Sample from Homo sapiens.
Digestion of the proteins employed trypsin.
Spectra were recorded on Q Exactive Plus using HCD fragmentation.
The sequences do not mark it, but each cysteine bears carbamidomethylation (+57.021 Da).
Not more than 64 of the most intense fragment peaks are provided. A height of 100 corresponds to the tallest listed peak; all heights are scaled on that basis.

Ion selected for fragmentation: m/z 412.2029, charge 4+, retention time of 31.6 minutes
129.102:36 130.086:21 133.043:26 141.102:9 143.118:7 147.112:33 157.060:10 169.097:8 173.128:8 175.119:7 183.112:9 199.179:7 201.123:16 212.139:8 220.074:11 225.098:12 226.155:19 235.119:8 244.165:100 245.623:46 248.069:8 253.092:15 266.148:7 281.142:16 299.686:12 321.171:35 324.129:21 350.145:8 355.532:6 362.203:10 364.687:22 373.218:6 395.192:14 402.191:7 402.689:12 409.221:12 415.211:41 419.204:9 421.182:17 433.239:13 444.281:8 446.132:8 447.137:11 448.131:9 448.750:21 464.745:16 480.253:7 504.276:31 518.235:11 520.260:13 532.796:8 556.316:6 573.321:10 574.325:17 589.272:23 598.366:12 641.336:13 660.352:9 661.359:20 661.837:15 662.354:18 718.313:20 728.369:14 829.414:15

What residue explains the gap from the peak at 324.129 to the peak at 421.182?
The gap comes to 97.053. The residue that fits is proline (P), residue mass 97.053.

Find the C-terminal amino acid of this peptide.
Residue: lysine (K).

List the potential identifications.
  ADHPPAEVTSHAASGAK: high

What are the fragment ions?
| m/z | ion |
|---|---|
| 415.21 | y9(2+) |
| 129.10 | y1-H2O |
| 321.17 | y7(2+) |
| 147.11 | y1 |
| 504.28 | y6 |
| 589.27 | b6 |
| 364.69 | y8(2+) |
| 324.13 | b3 |
| 130.09 | y1-NH3 |
| 718.31 | b7 |
| 421.18 | b4 |
| 201.12 | y2-NH3 |
| 464.75 | y10(2+) |
| 661.84 | y14(2+) |
| 829.41 | y9 |
| 395.19 | int PPAE |
| 728.37 | y8 |
| 433.24 | y5 |
| 641.34 | y7 |
| 520.26 | y11-H2O(2+) |
| 518.24 | b5 |
| 362.20 | y4 |
| 350.15 | int DHP |
| 266.15 | int PPA |

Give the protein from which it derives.
LIM domain and actin-binding protein 1 (LIMA1, Q9UHB6), residues 101 to 117.

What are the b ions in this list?
b3, b4, b5, b6 and b7.

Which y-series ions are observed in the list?
y1, y4, y5, y6, y7, y8, y9, y10 and y14.